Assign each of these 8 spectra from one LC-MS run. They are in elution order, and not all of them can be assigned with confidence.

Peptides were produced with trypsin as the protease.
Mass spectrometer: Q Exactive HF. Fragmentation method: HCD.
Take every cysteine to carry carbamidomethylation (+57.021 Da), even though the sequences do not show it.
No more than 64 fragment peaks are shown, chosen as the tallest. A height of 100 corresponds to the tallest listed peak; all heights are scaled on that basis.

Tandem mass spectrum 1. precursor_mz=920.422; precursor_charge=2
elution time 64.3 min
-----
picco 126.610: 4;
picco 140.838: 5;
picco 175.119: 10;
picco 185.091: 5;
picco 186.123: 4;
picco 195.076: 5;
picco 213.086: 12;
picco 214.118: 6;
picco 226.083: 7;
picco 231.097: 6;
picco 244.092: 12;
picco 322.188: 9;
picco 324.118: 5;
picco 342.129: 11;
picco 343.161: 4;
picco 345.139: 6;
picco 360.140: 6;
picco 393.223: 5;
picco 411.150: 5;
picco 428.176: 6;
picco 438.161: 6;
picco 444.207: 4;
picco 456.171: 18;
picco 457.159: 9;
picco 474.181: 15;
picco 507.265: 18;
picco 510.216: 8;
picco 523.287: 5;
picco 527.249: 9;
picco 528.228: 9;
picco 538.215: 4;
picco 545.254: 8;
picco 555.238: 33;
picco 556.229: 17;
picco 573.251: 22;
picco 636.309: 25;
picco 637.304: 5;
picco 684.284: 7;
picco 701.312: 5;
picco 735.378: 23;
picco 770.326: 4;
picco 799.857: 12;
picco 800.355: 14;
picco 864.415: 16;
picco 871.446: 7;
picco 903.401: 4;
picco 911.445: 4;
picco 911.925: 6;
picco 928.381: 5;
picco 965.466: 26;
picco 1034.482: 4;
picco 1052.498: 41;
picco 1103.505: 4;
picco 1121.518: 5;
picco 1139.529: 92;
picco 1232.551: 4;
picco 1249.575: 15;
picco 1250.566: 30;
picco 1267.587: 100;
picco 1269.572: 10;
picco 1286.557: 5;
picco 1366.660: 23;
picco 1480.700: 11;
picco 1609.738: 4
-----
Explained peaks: none
Candidate peptides: no confident match

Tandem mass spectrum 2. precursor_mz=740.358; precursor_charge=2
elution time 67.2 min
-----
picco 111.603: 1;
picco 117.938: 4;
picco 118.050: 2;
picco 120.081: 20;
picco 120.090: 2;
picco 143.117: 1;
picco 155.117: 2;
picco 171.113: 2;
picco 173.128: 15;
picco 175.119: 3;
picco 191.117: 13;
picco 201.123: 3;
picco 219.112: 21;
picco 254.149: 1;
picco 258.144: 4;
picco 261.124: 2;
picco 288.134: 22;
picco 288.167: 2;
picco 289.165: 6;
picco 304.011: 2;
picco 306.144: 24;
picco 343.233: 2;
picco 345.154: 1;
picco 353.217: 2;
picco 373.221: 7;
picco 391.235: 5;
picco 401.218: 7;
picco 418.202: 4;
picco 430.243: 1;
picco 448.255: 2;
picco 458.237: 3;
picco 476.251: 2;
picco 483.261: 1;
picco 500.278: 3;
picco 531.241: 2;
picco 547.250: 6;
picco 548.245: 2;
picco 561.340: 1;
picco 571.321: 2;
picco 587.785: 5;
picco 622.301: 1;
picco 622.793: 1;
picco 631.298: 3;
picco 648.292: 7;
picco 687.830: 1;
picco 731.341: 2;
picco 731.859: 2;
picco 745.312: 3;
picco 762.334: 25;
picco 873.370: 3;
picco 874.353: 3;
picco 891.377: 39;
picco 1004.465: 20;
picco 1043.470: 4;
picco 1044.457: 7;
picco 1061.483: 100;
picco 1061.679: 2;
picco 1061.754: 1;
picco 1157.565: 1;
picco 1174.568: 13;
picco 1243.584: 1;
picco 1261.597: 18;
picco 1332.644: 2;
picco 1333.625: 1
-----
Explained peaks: none
Candidate peptides: unidentified

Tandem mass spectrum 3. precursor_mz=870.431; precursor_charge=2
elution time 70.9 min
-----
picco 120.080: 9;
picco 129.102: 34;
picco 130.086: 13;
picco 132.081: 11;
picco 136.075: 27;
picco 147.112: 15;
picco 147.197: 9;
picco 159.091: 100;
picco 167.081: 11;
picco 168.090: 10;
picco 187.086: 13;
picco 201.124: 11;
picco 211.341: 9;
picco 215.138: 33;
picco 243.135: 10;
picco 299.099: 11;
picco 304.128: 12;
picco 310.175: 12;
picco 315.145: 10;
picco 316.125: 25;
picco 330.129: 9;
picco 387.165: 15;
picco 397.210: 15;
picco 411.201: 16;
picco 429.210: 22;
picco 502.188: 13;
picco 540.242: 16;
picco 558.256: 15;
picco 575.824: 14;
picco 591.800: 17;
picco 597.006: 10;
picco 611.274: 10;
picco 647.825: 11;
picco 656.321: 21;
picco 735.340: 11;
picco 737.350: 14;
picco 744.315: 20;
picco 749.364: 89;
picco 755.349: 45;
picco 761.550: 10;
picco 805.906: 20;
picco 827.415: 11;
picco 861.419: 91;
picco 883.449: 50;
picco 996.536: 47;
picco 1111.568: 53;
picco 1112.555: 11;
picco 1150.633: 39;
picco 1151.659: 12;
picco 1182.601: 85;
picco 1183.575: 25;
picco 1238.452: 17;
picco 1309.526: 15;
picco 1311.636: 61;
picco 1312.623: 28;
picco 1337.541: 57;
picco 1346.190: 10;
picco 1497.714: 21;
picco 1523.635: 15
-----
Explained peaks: none
Candidate peptides: none found

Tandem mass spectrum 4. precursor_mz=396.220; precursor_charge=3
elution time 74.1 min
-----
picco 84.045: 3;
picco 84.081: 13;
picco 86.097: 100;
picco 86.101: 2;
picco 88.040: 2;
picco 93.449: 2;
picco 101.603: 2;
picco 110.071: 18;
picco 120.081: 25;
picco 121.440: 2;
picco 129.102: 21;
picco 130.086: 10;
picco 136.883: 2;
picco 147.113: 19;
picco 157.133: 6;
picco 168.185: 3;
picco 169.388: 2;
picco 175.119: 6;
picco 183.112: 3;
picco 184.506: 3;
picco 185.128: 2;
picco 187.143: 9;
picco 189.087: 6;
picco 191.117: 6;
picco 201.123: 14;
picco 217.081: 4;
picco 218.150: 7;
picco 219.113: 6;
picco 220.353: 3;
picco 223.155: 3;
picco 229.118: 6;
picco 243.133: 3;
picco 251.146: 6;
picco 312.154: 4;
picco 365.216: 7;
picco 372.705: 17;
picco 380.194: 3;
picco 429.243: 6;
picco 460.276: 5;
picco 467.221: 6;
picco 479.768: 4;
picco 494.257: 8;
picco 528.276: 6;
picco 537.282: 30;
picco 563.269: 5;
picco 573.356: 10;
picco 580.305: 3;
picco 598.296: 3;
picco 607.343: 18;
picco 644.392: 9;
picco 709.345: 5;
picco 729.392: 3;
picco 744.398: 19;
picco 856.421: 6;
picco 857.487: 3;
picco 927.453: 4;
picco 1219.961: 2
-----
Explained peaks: none
Candidate peptides: no confident match

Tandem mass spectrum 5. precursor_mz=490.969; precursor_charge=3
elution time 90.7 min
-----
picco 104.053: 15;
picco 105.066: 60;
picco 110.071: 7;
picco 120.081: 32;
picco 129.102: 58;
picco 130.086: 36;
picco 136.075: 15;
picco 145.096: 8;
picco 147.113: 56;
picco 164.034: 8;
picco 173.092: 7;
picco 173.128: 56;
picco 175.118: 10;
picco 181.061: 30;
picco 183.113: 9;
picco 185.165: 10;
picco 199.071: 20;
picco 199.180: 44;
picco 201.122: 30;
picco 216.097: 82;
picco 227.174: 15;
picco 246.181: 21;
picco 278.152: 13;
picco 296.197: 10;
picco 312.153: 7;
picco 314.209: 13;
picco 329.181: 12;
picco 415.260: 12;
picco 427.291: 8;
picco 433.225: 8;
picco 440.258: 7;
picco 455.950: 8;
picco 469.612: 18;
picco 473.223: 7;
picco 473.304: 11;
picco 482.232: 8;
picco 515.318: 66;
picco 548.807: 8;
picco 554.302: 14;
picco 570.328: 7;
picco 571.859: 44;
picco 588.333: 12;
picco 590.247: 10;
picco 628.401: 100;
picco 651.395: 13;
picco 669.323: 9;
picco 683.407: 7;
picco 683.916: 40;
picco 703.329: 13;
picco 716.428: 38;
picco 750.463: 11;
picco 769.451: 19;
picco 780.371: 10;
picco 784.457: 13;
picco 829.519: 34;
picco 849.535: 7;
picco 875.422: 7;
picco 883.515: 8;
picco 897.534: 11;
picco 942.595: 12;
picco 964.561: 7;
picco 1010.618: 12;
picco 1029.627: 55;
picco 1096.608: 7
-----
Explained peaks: y1-H2O = 129.10; y1-NH3 = 130.09; y1 = 147.11; a2 = 173.13; b2-H2O = 183.11; b2 = 201.12; y2 = 246.18; y8^2+ = 415.26; y4 = 473.30; y8 = 829.52; y9 = 942.60
Candidate peptides:
  ISVEVLSVVAVQVK isolated at M+1 - moderate, 75%

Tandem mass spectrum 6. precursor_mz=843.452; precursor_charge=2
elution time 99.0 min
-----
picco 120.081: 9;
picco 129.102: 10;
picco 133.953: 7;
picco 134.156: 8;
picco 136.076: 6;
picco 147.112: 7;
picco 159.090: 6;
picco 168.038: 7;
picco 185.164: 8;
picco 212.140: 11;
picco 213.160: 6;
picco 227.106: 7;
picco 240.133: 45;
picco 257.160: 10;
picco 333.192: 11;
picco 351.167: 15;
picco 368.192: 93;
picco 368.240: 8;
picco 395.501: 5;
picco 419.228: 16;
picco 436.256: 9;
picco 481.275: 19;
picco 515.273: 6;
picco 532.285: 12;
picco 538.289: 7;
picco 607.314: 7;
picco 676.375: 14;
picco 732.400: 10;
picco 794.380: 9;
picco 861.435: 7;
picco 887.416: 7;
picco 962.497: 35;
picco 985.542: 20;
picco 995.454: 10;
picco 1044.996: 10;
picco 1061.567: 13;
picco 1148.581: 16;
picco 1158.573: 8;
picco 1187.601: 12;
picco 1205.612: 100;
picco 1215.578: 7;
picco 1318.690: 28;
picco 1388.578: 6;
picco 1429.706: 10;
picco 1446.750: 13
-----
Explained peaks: y1-H2O = 129.10; y1 = 147.11; imm(W) = 159.09; a2 = 212.14; b2 = 240.13; y2 = 333.19; b3-NH3 = 351.17; b3 = 368.19; b4 = 481.28; y4 = 532.29; b5 = 538.29; b6-H2O = 607.31; y6 = 732.40; y7 = 861.44; y8 = 962.50; y9 = 1061.57; y10 = 1148.58; y11-H2O = 1187.60; y11 = 1205.61; y12 = 1318.69; y13 = 1446.75
Candidate peptides:
  [+26.0157]-VNQIGSVTESIQAWK - moderate, 80%

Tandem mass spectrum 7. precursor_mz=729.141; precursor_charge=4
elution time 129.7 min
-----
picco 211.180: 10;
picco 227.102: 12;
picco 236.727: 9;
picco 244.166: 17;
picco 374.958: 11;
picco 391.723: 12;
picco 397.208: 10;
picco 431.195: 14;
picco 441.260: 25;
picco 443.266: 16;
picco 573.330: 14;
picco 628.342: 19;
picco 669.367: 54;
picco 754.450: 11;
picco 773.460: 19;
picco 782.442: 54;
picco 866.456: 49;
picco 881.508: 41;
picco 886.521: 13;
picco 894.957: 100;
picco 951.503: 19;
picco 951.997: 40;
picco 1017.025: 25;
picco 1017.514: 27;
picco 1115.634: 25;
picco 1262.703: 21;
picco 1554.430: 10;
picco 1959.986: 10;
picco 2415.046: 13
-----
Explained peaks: a2 = 211.18; internal PE = 227.10; y2 = 244.17; internal GPEL = 397.21; internal FGPE = 431.20; b4 = 443.27; y6 = 573.33; b6 = 669.37; a7 = 754.45; y8 = 773.46; b7 = 782.44; y16^2+ = 866.46; b8 = 881.51; y9 = 886.52; y17^2+ = 894.96; y18^2+ = 951.50; y18^2+ M+1 = 952.00; y19^2+ = 1017.03; y11 = 1115.63; y12 = 1262.70
Candidate peptides:
  [+26.0157]-VIFGPELVMLGPDEQFTQLSLSGGKPK - high, 90%
Cleavages seen: 13 of 26
Stretches of unproven order: V1-G4, P5-E6, P12-Q15, T17-Q18, S20-L21, S22-K25, P26-K27

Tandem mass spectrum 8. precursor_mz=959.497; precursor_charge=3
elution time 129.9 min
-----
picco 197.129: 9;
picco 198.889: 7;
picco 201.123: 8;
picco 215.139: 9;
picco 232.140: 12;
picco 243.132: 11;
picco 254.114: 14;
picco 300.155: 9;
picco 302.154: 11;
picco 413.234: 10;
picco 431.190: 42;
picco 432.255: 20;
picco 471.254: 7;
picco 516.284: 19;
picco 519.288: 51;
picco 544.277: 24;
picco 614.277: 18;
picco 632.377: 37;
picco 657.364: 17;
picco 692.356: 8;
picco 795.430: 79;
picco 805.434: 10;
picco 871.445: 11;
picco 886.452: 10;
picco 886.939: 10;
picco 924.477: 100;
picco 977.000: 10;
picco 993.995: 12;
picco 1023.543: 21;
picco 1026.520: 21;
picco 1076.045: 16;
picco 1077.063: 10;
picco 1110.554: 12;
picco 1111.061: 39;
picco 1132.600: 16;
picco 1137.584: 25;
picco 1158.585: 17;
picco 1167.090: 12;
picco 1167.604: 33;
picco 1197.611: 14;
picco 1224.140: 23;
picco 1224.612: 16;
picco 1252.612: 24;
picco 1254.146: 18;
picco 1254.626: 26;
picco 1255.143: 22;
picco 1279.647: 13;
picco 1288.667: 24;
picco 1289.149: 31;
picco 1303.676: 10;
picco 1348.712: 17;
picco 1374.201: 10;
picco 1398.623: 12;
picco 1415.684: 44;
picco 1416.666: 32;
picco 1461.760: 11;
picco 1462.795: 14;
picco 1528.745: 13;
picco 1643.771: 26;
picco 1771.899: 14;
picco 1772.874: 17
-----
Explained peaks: y2 = 232.14; b3 = 302.15; b4 = 431.19; y4 = 432.26; y5-NH3 = 516.28; y9^2+ = 519.29; b5 = 544.28; b6 = 657.36; b12 = 1348.71
Candidate peptides:
  MGIEILSFTIKDIFDN[+0.9840]VEYLTSLGR isolated at M+1 - low, 55%
  MGIEILSFTIKDIFDNVEYLTSLGR isolated at M+2 - very low, 10%